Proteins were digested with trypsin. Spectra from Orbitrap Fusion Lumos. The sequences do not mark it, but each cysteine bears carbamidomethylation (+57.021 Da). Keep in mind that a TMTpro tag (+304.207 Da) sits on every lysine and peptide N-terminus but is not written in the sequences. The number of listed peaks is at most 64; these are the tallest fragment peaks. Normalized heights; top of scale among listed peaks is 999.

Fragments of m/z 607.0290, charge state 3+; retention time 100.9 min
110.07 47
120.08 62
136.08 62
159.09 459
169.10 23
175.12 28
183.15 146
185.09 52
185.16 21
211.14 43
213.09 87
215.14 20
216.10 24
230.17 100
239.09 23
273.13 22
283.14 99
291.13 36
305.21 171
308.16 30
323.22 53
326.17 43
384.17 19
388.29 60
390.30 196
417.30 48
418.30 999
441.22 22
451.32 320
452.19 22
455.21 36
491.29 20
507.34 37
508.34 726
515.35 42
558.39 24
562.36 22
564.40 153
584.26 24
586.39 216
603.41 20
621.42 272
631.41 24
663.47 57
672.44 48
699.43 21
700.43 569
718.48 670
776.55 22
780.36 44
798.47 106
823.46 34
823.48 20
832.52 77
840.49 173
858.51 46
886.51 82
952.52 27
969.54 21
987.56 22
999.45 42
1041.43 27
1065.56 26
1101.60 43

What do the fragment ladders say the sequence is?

The precursor's neutral mass is 1818.065 Da, given m/z 607.0290 and charge 3+.

With water plus a proton (19.018) as the starting point, the y ladder from the C-terminus reads:
y1 451.32: +432.30 = K(+304.21)
y2 508.34: +57.02 = G
y3 621.42: +113.08 = L/I
y4 718.48: +97.06 = P
y5 832.52: +114.04 = N
Whole peptide (MH+) minus the last y ion: 986.55 = an unassigned stretch

Beginning at a proton (1.007), read the b ions from the N-terminus:
b1 418.30: +417.29 = L/I with the terminal +304.21
b2 515.35: +97.05 = P
b3 586.39: +71.04 = A
b4 700.43: +114.04 = N
b5 886.51: +186.08 = W
b6 987.56: +101.05 = T
b7 1101.60: +114.04 = N

Match: IPANWTNPLGK, calculated mass 1818.065 Da. The steps do not tell L from I, so the letters chosen there are not shown by the ladders.

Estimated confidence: 99%
Fragment ions:
451.32  y1
508.34  y2
621.42  y3
718.48  y4
832.52  y5
418.30  b1
515.35  b2
586.39  b3
700.43  b4
886.51  b5
987.56  b6
1101.60  b7
603.41  y3-18
969.54  b6-18
390.30  a1
558.39  a3
672.44  a4
169.10  PA internal
183.15  PL-28 internal
211.14  PL internal
216.10  TN internal
283.14  PAN internal
159.09  imm. W
305.21  tag ion